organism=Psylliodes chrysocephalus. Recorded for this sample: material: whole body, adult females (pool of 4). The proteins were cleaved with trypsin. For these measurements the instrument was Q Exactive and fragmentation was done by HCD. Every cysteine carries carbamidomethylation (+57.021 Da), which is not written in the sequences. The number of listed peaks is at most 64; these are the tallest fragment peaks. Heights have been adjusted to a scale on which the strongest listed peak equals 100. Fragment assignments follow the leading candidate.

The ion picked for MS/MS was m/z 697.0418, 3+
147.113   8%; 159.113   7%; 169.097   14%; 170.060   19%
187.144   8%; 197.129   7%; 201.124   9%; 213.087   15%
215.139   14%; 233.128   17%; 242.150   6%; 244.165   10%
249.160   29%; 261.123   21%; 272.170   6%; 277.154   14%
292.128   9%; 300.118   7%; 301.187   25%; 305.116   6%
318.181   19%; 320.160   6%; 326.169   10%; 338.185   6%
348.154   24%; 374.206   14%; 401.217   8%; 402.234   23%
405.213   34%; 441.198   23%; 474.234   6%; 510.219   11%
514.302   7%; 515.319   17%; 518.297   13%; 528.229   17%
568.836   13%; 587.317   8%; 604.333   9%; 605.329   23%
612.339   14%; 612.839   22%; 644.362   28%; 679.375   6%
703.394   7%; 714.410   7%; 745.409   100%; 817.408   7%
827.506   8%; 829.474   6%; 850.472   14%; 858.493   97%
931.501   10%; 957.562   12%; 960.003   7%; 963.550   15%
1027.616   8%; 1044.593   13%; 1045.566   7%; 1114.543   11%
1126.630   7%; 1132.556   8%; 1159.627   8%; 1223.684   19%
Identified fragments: 147.113 is y1 | 187.144 is internal IT-CO | 197.129 is internal IT-H2O | 201.124 is internal LS | 213.087 is internal PD | 215.139 is internal IT | 242.150 is internal QL | 244.165 is y2 | 249.160 is a2 | 277.154 is b2 | 292.128 is internal YQ | 300.118 is internal SPD | 301.187 is y3 | 326.169 is internal PDL | 402.234 is y4 | 405.213 is b3 | 441.198 is internal PDLD | 515.319 is y5 | 518.297 is b4 | 528.229 is internal PDLDS | 587.317 is b5-H2O | 605.329 is b5 | 644.362 is y6 | 745.409 is y7 | 817.408 is b7 | 858.493 is y8 | 957.562 is y9 | 1044.593 is y10 | 1114.543 is b10-H2O | 1132.556 is b10 | 1159.627 is y11
Top candidate: LYQLSPDLDSVITEITGPK
Est. probability: 99%
Other contenders: -
Modifications: none | Formula: C94H153N21O32 | Calculated monoisotopic mass: 2088.0991 Da | Precursor error: +2.2 ppm | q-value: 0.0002 | Organism: Psylliodes chrysocephalus